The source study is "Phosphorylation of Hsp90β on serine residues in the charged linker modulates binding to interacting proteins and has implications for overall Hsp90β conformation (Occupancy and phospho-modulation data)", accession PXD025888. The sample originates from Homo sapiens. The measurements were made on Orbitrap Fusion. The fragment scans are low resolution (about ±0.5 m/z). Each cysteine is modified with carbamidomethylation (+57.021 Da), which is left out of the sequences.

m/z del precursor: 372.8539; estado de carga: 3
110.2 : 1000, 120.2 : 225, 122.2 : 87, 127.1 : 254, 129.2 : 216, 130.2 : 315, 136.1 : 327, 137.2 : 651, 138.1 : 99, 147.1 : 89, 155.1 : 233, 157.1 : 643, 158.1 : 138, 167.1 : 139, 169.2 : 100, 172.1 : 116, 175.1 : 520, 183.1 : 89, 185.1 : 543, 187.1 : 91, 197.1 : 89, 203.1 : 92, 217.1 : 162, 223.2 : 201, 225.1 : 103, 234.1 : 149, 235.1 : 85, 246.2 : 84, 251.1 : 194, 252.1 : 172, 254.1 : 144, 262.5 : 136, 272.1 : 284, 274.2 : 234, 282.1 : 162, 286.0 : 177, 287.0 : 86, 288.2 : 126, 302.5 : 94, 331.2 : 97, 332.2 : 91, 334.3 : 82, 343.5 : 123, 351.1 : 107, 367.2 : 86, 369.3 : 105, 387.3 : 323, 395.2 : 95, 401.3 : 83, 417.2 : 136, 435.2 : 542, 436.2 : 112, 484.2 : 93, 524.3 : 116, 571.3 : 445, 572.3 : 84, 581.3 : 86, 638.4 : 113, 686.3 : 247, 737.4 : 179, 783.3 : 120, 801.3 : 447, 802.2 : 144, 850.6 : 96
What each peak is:
185.1,y1+ +R[Label:13C(6)15N(4)]
272.1,y2+ +S
435.2,y3+ +Y
571.3,y4+ +K[Label:13C(6)15N(2)]
286.0,y4++
686.3,y5+ +D
801.3,y6+ +D
401.3,y6++
203.1,b2+ +MA
167.1,y1-H2O+
254.1,y2-H2O+
417.2,y3-H2O+
175.1,a2+
288.2,a3+
136.1,imm(Y)
436.2,y3+ M+1
572.3,y4+ M+1
802.2,y6+ M+1
Assignment: MAIDDK[Label:13C(6)15N(2)]YSR[Label:13C(6)15N(4)] (almost certain)
Modifications: a heavy SILAC label on K6 and a heavy SILAC label on R9
Precursor mass error: -0.1 ppm
Bond coverage: 7 of 8
From protein: U4/U6.U5 tri-snRNP-associated protein 1 (SART1, O43290)
Organism: Homo sapiens
Residues whose order the peaks leave open: M1-A2